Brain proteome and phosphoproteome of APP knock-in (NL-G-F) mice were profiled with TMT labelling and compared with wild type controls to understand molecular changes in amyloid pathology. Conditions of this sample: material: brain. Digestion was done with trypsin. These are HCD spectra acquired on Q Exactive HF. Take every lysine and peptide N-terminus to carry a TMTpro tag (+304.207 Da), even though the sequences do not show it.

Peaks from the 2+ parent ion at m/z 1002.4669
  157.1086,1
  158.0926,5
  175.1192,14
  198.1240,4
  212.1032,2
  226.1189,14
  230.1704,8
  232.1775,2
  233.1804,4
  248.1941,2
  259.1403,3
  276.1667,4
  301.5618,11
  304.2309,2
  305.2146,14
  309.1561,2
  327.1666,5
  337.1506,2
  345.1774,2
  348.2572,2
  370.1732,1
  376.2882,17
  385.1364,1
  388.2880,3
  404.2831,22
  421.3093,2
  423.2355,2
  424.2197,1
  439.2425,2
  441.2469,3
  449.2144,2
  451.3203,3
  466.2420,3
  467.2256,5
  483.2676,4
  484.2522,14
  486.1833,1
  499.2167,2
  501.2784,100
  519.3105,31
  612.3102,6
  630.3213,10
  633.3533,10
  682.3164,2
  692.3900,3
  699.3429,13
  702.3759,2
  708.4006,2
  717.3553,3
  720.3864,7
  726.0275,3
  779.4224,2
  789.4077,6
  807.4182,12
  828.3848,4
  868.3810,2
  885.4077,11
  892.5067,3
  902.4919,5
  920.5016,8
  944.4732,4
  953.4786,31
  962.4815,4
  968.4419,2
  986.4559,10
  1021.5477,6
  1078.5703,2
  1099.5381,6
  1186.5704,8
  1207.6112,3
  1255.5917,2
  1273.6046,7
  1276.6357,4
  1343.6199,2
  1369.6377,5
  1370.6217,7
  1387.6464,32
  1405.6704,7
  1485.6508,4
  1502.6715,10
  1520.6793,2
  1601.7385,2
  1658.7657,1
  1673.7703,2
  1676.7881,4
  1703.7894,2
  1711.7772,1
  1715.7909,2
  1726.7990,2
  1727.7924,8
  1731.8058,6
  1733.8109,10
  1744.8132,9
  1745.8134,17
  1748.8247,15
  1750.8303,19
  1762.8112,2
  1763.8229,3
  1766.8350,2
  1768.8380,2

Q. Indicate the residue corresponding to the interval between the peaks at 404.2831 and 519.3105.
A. It works out to 115.0274, which fits aspartate (D) (residue mass 115.0269).

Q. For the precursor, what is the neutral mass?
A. 2002.919 Da, from (m/z − 1.00728) × 2.

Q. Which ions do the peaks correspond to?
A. 175.1192 y1+ +R, 276.1667 y2+ +T, 501.2784 y4+ +PQ, 630.3213 y5+ +E, 404.2831 b1+ +V, 519.3105 b2+ +D, 633.3533 b3+ +N, 720.3864 b4+ +S, 807.4182 b5+ +S, 920.5016 b6+ +L, 1021.5477 b7+ +T, 1078.5703 b8+ +G, 1207.6112 b9+ +E, 157.1086 y1-H2O+, 158.0926 y1-NH3+, 259.1403 y2-NH3+, 483.2676 y4-H2O+, 484.2522 y4-NH3+, 612.3102 y5-H2O+, 699.3429 y6-H3PO4+, 828.3848 y7-H3PO4+, 885.4077 y8-H3PO4+, 986.4559 y9-H3PO4+, 1099.5381 y10-H3PO4+, 1186.5704 y11-H3PO4+, 1273.6046 y12-H3PO4+, 1387.6464 y13-H3PO4+, 1502.6715 y14-H3PO4+, 702.3759 b4-H2O+, 789.4077 b5-H2O+, 902.4919 b6-H2O+, 1276.6357 b10-H3PO4+, 1405.6704 b11-H3PO4+, 376.2882 a1+, 692.3900 a4+, 779.4224 a5+, 892.5067 a6+, 953.4786 precursor-H3PO4++, 198.1240 int PQ-CO, 226.1189 int PQ, 309.1561 int PQT-H2O, 327.1666 int PQT, 305.2146 whole tag

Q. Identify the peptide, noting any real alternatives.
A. VDNSSLTGES(+79.97)EPQTR (confidence 99%)